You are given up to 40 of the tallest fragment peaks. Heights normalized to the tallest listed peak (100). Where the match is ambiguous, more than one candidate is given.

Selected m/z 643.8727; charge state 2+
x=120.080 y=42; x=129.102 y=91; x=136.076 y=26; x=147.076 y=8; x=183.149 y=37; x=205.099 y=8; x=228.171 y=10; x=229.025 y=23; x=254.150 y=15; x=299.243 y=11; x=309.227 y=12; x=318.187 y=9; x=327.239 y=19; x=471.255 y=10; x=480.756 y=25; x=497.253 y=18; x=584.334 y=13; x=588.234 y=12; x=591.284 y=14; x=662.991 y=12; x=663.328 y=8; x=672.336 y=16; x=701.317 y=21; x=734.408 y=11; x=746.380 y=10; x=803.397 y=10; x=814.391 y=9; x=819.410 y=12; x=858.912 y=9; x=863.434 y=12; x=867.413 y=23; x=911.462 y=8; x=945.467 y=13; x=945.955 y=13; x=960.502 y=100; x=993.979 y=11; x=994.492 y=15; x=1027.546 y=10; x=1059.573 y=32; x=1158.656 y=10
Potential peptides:
  KVVPEMTEILK 0.99
Mods: none
Calculated monoisotopic mass: 1285.7316 Da
Matched intensity: 48%
From protein: Electron transfer flavoprotein subunit alpha, mitochondrial (ETFA, P13804)
Residues: 321-331
Taxon: Homo sapiens
Neutral mass: 1285.731 Da
Matched peaks:
| m/z | ion |
|---|---|
| 734.41 | y6 |
| 960.50 | y8 +PE |
| 480.76 | y8++ |
| 1059.57 | y9 +V |
| 1158.66 | y10 +V |
| 228.17 | b2 +KV |
| 327.24 | b3 +V |
| 1027.55 | b9 |
| 129.10 | y1-H2O |
| 309.23 | b3-H2O |
| 299.24 | a3 |
| 588.23 | int PEMTE |
| 701.32 | int PEMTEI |

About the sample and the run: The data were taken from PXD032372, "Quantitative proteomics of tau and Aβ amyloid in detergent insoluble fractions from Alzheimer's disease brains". Sample source (organism): Homo sapiens. Experimental condition: material: frontal cortex; clinical group: Alzheimer's disease. Digest: Lys-N. Note that the data were acquired on Orbitrap Eclipse with HCD fragmentation.